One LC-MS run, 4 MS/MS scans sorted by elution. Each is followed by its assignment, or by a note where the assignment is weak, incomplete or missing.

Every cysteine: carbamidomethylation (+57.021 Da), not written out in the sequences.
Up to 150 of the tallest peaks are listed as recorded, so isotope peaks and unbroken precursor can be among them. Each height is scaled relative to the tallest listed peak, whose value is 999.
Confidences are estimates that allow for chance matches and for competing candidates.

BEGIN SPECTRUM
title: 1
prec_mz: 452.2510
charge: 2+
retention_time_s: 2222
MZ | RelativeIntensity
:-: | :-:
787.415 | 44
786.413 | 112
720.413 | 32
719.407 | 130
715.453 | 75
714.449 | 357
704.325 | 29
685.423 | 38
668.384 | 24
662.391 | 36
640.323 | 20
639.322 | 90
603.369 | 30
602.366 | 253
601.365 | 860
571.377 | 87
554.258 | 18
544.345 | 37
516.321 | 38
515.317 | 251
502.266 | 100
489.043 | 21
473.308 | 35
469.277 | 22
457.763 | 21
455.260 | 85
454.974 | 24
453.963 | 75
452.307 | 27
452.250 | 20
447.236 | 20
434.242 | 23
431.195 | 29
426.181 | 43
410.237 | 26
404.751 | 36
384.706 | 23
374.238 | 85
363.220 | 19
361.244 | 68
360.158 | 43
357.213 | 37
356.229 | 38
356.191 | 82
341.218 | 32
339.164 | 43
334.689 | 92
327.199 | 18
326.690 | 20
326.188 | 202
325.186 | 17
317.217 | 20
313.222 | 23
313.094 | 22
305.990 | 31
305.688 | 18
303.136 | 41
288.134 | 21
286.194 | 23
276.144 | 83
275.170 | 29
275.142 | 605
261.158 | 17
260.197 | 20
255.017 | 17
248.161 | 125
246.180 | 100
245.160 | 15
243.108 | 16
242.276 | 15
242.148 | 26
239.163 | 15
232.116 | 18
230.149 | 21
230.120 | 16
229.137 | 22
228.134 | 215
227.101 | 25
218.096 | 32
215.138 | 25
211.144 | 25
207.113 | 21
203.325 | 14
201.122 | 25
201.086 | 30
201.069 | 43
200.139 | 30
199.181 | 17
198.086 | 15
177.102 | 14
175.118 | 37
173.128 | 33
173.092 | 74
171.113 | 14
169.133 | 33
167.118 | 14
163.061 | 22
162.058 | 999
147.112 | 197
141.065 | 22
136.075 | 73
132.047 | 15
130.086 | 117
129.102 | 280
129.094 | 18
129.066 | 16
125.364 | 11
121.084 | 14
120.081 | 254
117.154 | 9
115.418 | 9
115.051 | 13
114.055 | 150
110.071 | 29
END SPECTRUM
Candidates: {"(ac)-M(ox)LGAVQVK": 0.99}
Ion assignments: int(GA) (129.066); y1-H2O (129.102); y1-NH3 (130.086); y1 (147.112); a1 (162.058); a1+i (163.061); int(LG) (171.113); int(VQ-CO) (200.139); int(VQ) (228.134); int(VQ)+i (229.137); int(LGA) (242.148); y2 (246.180); a2 (275.142); a2+i (276.144); b2 (303.136); int(VQV) (327.199); int(LGAV) (341.218); int(GAVQ) (356.191); y3-H2O (356.229); y3-NH3 (357.213); b3 (360.158); y3 (374.238); b4 (431.195); precursor²⁺ (452.250); y4 (473.308); y5 (544.345); y6 (601.365); y6+i (602.366); y6+2i (603.369); y7 (714.449); y7+i (715.453)

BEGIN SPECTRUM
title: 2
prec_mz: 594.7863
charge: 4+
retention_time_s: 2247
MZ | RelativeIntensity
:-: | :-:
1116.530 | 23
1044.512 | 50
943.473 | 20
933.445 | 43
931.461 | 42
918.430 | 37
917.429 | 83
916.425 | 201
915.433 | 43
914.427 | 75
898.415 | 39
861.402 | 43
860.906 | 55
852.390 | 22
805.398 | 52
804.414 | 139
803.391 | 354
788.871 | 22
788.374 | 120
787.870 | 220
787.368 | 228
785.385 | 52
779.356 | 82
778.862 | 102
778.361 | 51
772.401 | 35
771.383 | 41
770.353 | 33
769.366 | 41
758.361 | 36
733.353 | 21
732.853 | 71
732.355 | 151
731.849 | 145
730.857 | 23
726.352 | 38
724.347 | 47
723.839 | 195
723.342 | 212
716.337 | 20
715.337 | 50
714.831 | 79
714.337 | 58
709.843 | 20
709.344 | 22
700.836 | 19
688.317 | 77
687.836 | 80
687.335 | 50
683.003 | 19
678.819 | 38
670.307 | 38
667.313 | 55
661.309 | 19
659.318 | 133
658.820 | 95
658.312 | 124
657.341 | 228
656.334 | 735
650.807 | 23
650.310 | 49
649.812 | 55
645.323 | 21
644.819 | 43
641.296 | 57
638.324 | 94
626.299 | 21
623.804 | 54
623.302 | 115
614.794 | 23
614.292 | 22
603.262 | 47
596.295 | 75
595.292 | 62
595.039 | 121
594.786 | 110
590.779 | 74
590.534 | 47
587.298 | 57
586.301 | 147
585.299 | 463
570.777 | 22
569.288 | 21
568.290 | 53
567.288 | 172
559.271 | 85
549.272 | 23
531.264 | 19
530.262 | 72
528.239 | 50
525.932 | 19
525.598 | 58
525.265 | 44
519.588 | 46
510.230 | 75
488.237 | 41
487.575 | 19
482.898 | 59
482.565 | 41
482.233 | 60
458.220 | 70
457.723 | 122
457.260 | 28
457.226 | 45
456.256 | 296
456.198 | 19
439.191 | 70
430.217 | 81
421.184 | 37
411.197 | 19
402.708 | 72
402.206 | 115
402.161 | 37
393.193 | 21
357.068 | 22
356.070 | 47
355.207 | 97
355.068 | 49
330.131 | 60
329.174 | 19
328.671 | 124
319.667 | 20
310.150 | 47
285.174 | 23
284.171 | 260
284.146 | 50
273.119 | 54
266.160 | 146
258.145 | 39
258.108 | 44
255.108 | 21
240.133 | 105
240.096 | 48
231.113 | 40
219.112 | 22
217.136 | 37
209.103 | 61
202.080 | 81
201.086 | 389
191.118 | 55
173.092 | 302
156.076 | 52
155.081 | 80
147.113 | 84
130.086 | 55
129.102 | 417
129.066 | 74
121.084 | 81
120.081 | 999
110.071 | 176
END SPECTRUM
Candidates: {"AEEKTEDLKN(deam)SAQQFAETAHK": 0.80, "AEEKTEDLKNSAQ(deam)QFAETAHK": 0.20}
Too few site-determining ions to place the modification firmly.
Ion assignments, taking the likeliest candidate: imm. H (110.071); imm. F (120.081); imm. F+i (121.084); y1-H2O (129.102); y1-NH3 (130.086); y1 (147.113); a2 (173.092); int(FA-CO) (191.118); b2 (201.086); int(AH) (209.103); int(FA) (219.112); int(EK-H2O) (240.133); int(EK) (258.145); y2-H2O (266.160); y5-H2O²⁺ (284.146); y2 (284.171); y2+i (285.174); int(TAH) (310.150); y6-H2O²⁺ (319.667); y6²⁺ (328.671); y6²⁺+i (329.174); b3 (330.131); y3 (355.207); int(N(deam)SAQ) (402.161); y7²⁺ (402.206); y7²⁺+i (402.708); int(ETAH) (439.191); y4 (456.256); y8-H2O²⁺ (457.226); y4+i (457.260); y8-NH3²⁺ (457.723); y13³⁺ (487.575); int(EEKT) (488.237); y14³⁺ (525.265); y14³⁺+i (525.598); y14³⁺+2i (525.932); y9²⁺ (530.262); b5 (559.271); y5-H2O (567.288); y5-H2O+i (568.290); y5-H2O+2i (569.288); y5 (585.299); y5+i (586.301); precursor-NH3⁴⁺ (590.534); precursor-NH3⁴⁺+i (590.779); precursor⁴⁺ (594.786); precursor⁴⁺+i (595.039); precursor⁴⁺+2i (595.292); b11-H2O²⁺ (614.794); y6-H2O (638.324); y6 (656.334); y6+i (657.341); b12²⁺ (659.318); b6-H2O (670.307); y18³⁺ (683.003); b6 (688.317); b13-H2O²⁺ (714.337); b13-NH3²⁺ (714.831); b13-NH3²⁺+i (715.337); b13²⁺ (723.342); b13²⁺+i (723.839); b13²⁺+2i (724.347); y13²⁺ (730.857); b14-H2O²⁺ (778.361); b14-NH3²⁺ (778.862); y7-H2O (785.385); b14²⁺ (787.368); b14²⁺+i (787.870); b14²⁺+2i (788.374); b14²⁺+3i (788.871); b15-NH3²⁺ (852.390); b15²⁺ (860.906); b15²⁺+i (861.402); b8-H2O (898.415); y8-NH3 (914.427); y8-NH3+i (915.433); b8 (916.425); b8+i (917.429); b8+2i (918.430); y8 (931.461); b9 (1044.512)

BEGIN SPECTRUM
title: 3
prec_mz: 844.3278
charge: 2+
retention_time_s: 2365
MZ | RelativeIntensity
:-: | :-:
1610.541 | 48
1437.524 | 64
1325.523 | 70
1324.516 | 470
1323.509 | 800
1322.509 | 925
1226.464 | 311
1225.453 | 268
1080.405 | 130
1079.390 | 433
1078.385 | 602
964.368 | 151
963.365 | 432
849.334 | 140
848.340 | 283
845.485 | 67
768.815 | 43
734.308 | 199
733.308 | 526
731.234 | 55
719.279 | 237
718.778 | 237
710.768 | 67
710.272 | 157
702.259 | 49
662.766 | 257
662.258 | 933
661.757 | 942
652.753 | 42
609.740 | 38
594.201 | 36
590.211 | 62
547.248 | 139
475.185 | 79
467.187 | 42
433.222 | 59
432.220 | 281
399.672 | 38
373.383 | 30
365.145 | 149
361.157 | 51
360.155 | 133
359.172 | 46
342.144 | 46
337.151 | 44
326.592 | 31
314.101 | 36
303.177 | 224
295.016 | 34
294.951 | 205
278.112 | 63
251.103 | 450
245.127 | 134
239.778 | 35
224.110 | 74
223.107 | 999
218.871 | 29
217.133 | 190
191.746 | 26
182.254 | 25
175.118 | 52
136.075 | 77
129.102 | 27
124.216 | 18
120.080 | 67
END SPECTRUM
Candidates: {"SYNPFDDDGEDEGAR selected as M+1": 0.90}
Ion assignments: imm. F (120.080); imm. Y (136.075); y1 (175.118); int(PF-CO) (217.133); a2 (223.107); a2+i (224.110); int(PF) (245.127); b2 (251.103); int(YN) (278.112); y3 (303.177); a3 (337.151); int(NPF) (359.172); int(PFD) (360.155); int(PFD)+i (361.157); b3 (365.145); y4 (432.220); y4+i (433.222); int(PFDD) (475.185); y5 (547.248); int(PFDDD) (590.211); y12-H2O²⁺ (652.753); y12²⁺ (661.757); y12²⁺+i (662.258); y12²⁺+2i (662.766); y13-NH3²⁺ (710.272); y13-NH3²⁺+i (710.768); y13²⁺ (718.778); y13²⁺+i (719.279); y7 (733.308); y7+i (734.308); y8 (848.340); y9 (963.365); y9+i (964.368); y10 (1078.385); y10+i (1079.390); y11 (1225.453); y11+i (1226.464); y12 (1322.509); y12+i (1323.509); y12+2i (1324.516); y12+3i (1325.523)

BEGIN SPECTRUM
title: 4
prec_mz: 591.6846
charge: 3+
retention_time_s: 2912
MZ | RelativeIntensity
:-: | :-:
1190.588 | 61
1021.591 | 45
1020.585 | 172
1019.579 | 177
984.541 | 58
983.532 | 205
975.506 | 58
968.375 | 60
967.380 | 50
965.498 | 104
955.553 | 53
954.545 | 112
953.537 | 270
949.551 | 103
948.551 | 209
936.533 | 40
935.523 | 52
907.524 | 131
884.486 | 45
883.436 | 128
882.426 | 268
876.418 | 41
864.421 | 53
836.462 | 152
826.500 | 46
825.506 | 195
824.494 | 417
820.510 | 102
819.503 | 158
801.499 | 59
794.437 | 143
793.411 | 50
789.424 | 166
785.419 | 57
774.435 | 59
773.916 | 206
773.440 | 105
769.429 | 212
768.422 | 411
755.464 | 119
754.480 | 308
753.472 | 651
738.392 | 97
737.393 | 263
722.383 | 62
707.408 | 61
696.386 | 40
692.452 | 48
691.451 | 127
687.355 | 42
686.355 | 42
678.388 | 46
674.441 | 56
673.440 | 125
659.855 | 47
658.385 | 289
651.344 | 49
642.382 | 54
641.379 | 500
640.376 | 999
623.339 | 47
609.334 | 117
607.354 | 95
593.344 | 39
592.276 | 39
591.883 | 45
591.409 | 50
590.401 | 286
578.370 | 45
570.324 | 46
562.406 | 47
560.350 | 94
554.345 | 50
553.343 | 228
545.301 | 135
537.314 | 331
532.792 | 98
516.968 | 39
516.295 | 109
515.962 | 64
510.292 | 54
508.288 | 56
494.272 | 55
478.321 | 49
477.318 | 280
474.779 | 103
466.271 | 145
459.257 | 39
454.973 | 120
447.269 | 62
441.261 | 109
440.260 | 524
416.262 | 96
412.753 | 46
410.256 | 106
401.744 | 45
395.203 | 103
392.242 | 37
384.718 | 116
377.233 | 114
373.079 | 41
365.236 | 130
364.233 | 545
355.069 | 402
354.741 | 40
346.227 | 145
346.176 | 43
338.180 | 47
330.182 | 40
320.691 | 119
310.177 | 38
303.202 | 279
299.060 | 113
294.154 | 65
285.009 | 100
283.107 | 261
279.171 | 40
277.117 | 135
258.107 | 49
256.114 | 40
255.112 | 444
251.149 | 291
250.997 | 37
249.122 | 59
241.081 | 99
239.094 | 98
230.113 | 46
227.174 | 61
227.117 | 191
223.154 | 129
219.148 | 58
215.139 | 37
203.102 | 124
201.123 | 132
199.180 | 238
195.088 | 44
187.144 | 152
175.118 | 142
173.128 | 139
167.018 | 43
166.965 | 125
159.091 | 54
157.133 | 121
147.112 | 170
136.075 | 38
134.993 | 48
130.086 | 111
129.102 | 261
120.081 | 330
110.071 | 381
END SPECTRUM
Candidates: {"ILHLLTQEALSIHGVK selected as M+1": 0.90}
Ion assignments: imm. H (110.071); y1-H2O (129.102); y1-NH3 (130.086); y1 (147.112); int(LS-CO) (173.128); int(LT-CO) (187.144); int(HG) (195.088); a2 (199.180); int(LS) (201.123); int(LT) (215.139); int(LH-CO) (223.154); b2 (227.174); int(TQ) (230.113); int(LH) (251.149); int(QE) (258.107); int(HGV) (294.154); y3 (303.202); y6²⁺ (320.691); int(SIH) (338.180); b6²⁺ (346.227); b3 (364.233); b3+i (365.236); y7²⁺ (377.233); int(SIHG) (395.203); b7-NH3²⁺ (401.744); b7²⁺ (410.256); y8²⁺ (412.753); y4 (440.260); y4+i (441.261); b8²⁺ (474.779); b4 (477.318); b4+i (478.321); b9²⁺ (510.292); y14³⁺ (515.962); y14³⁺+i (516.295); y10-NH3²⁺ (532.792); y5 (553.343); y5+i (554.345); y6 (640.376); y6+i (641.379); y6+2i (642.382); b12-NH3²⁺ (658.385); b6-H2O (673.440); b6-H2O+i (674.441); b6 (691.451); b6+i (692.452); y14²⁺ (773.440); b7-H2O (801.499); b7 (819.503); b7+i (820.510); y8 (824.494); y9-H2O (935.523); y9-H2O+i (936.533); b8 (948.551); b8+i (949.551); y9 (953.537); y9+i (954.545); y9+2i (955.553); b9 (1019.579); b9+i (1020.585); b9+2i (1021.591)

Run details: The specimen is from Homo sapiens. The digesting enzyme was trypsin. Fragment ions were generated by HCD.